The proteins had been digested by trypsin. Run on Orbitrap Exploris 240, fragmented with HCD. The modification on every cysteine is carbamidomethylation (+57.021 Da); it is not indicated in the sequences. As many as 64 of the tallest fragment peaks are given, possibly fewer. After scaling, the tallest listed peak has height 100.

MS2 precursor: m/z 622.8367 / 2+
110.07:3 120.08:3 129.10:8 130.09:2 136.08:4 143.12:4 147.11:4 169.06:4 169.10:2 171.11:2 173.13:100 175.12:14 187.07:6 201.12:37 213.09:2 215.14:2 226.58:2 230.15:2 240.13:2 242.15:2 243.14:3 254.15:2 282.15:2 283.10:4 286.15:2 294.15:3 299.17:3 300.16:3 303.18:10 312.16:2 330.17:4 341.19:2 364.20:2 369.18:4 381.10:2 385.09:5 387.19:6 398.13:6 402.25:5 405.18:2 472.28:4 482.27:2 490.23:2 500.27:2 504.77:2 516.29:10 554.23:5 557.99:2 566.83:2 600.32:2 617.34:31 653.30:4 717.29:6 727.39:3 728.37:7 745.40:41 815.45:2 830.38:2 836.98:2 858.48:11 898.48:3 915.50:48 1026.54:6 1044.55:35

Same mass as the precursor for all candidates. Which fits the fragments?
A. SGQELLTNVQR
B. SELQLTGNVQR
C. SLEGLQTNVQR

Which one? C, SLEGLQTNVQR. Tally of matched b and y ions: 5 for A, 6 for B and 13 for C.

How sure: 99%
Fragment annotation: 175.12 = y1 +R, 303.18 = y2 +Q, 402.25 = y3 +V, 516.29 = y4 +N, 617.34 = y5 +T, 745.40 = y6 +Q, 858.48 = y7 +L, 915.50 = y8 +G, 1044.55 = y9 +E, 201.12 = b2 +SL, 330.17 = b3 +E, 387.19 = b4 +G, 500.27 = b5 +L, 286.15 = y2-NH3, 727.39 = y6-H2O, 728.37 = y6-NH3, 364.20 = y6-H2O++, 898.48 = y8-NH3, 1026.54 = y9-H2O, 312.16 = b3-H2O, 369.18 = b4-H2O, 482.27 = b5-H2O, 173.13 = a2, 472.28 = a5, 143.12 = internal GL-CO, 169.06 = internal EG-H2O, 171.11 = internal GL, 187.07 = internal EG, 215.14 = internal LE-CO, 242.15 = internal LQ, 243.14 = internal LE, 282.15 = internal LEG-H2O, 299.17 = internal GLQ, 300.16 = internal LEG